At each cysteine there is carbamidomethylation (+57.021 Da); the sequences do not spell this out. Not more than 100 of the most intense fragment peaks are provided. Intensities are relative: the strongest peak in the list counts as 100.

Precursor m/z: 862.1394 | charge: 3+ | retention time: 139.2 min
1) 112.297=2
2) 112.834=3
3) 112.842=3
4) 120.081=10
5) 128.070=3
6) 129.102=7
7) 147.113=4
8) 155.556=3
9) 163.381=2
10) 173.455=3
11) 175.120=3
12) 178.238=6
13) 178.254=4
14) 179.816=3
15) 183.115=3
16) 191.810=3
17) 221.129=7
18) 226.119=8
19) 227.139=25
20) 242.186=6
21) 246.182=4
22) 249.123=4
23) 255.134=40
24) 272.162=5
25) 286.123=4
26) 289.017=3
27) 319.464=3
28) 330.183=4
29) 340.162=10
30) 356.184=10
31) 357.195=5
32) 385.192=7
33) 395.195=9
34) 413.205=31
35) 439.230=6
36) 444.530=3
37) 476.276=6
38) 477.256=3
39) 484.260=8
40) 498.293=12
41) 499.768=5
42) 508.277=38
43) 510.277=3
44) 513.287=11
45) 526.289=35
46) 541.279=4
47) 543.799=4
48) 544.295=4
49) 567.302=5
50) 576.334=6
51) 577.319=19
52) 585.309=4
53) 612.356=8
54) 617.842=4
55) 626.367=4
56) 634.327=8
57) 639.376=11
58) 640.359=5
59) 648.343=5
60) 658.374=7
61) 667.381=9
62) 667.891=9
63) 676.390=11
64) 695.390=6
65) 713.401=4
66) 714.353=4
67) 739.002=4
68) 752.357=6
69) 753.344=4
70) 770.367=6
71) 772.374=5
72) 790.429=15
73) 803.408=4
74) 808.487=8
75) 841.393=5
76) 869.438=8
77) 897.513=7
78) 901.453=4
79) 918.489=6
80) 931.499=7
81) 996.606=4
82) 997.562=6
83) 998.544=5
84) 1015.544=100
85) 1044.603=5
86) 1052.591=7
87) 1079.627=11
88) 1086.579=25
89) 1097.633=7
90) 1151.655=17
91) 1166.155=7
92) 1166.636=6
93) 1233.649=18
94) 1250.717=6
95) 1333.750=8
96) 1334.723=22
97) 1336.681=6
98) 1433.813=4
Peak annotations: 147.11 -> y1 +K | 246.18 -> y2 +V | 476.28 -> y4 +TE | 577.32 -> y5 +T | 676.39 -> y6 +V | 790.43 -> y7 +N | 918.49 -> y8 +Q | 1015.54 -> y9 +P | 508.28 -> y9++ | 1086.58 -> y10 +A | 543.80 -> y10++ | 1233.65 -> y11 +F | 255.13 -> b2 +(+26)-VE | 356.18 -> b3 +T | 413.21 -> b4 +G | 526.29 -> b5 +I | 639.38 -> b6 +I | 1052.59 -> b10 | 1151.66 -> b11 +V | 576.33 -> b11++ | 1250.72 -> b12 +V | 129.10 -> y1-H2O | 658.37 -> y6-H2O | 330.18 -> y6-NH3++ | 901.45 -> y8-NH3 | 499.77 -> y9-NH3++ | 395.20 -> b4-H2O | 1333.75 -> b13-H2O | 1334.72 -> b13-NH3 | 667.38 -> b13-H2O++ | 227.14 -> a2 | 498.29 -> a5 | 221.13 -> TF-CO internal | 226.12 -> PQ internal | 242.19 -> IK internal | 249.12 -> TF internal | 272.16 -> TGI internal | 286.12 -> PGM internal | 340.16 -> PQN internal | 385.19 -> PGMV internal | 439.23 -> PQNV internal | 484.26 -> PGMVV internal | 585.31 -> PGMVVT internal | 120.08 -> imm F
Candidates, best first:
- (+26)-VETGIIKPGMVVTFAPQNVTTEVK | 0.85
PTMs: an acetaldehyde adduct on the N-terminus; Monoisotopic mass: 2583.3982 Da; Precursor mass error: -0.7 ppm; From protein: Elongation factor 1-alpha (eef-1A.1, P53013); Residues: 267-290; Protein's organism: Caenorhabditis elegans; Order not fixed by the main ion series: V1-E2, K7-M10, T21-E22

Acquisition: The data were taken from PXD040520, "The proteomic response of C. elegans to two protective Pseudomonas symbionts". This sample is of Caenorhabditis elegans origin. Conditions of this sample: material: whole body; genotype: wild type; treatment: Escherichia coli OP50 (control); time: 12 h post L4 (young adult); medium: peptone-free medium plates. Enzymatic digestion was performed using trypsin. Spectra from Orbitrap Fusion Lumos, fragmentation method HCD.